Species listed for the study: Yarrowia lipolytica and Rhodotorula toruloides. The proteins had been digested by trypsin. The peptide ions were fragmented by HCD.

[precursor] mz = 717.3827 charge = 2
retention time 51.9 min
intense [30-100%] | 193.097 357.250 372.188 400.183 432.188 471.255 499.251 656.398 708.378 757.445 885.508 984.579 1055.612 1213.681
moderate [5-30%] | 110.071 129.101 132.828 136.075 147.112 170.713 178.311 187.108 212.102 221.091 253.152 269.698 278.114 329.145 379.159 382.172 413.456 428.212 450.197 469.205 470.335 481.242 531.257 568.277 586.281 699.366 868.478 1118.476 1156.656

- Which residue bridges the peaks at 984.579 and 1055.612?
  The difference is 71.033, which corresponds to alanine (A), residue mass 71.037.

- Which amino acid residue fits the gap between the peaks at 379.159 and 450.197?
  The gap equals 71.038 and corresponds to alanine (A), which has a residue mass of 71.037.

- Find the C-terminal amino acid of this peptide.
  The residue is lysine (K).

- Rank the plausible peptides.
  GYGTAVQTGEIPIK
Confidence in the match: secure

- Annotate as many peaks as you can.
  129.10 y1-H2O | 136.08 Imm-Y | 147.11 y1 | 193.10 a2 | 221.09 b2 | 278.11 b3 | 357.25 y3 | 379.16 b4 | 432.19 b5-H2O | 450.20 b5 | 470.34 y4 | 531.26 b6-H2O | 656.40 y6 | 708.38 prec-H2O²⁺ | 757.45 y7 | 868.48 y8-NH3 | 885.51 y8 | 984.58 y9 | 1055.61 y10 | 1156.66 y11 | 1213.68 y12

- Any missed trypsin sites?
  Count: 0.

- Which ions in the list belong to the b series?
  b2, b3, b4 and b5.

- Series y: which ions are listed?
  y1, y3, y4, y6, y7, y8, y9, y10, y11 and y12.